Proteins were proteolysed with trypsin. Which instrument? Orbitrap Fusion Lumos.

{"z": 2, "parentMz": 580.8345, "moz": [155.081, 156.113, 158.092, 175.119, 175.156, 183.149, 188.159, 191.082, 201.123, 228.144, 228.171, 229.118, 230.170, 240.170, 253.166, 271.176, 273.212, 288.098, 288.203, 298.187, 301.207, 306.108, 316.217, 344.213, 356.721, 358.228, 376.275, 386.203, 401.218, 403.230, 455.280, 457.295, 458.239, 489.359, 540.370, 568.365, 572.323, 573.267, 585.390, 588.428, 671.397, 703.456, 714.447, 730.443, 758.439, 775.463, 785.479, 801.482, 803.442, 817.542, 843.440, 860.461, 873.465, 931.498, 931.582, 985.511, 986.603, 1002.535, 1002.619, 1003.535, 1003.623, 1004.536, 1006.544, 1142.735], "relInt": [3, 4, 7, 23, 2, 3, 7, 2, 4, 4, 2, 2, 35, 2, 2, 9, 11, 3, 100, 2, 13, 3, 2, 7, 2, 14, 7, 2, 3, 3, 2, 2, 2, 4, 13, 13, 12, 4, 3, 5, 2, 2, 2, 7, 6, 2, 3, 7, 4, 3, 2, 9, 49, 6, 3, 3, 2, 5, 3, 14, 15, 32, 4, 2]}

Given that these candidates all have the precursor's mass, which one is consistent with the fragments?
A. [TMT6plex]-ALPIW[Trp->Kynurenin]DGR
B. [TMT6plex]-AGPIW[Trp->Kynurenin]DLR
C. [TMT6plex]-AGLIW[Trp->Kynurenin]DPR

[TMT6plex]-AGPIW[Trp->Kynurenin]DLR, candidate B.

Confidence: 0.90
Labelled peaks: 175.119 -> y1; 288.203 -> y2; 403.230 -> y3; 803.442 -> y6; 860.461 -> y7; 301.207 -> b1; 358.228 -> b2; 455.280 -> b3; 568.365 -> b4; 758.439 -> b5; 873.465 -> b6; 158.092 -> y1-NH3; 271.176 -> y2-NH3; 386.203 -> y3-NH3; 843.440 -> y7-NH3; 273.212 -> a1; 540.370 -> a4; 730.443 -> a5; 572.323 -> prec-NH3 2+; 155.081 -> GP internal; 201.123 -> DL-CO internal; 229.118 -> DL internal; 306.108 -> W[Trp->Kynurenin]D internal; 401.218 -> PIW[Trp->Kynurenin] internal; 458.239 -> GPIW[Trp->Kynurenin] internal; 230.170 -> cleaved tag